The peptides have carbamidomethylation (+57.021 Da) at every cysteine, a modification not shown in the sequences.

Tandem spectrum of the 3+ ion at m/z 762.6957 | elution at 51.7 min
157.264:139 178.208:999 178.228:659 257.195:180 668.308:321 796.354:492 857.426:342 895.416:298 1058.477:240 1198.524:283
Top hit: VAGCSVHK[GG]GYAFVQYSNER (confidence 0.60); else something unlisted (confidence 0.40)
Neutral mass: 2285.065 Da
What each peak is:
  668.308 y5
  796.354 y6
  895.416 y7
  1058.477 y17^2+

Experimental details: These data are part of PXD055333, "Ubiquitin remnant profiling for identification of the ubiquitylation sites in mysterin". The sample derives from Homo sapiens. Sample conditions: strain: HEK293T; material: cells; genotype: mysterin RZ finger mutant (H4509A) overexpression; extract: K-ε-GG ubiquitin remnant peptide enrichment. The enzyme used for digestion was trypsin. Tandem mass spectra were obtained on Orbitrap Fusion Lumos by means of HCD fragmentation.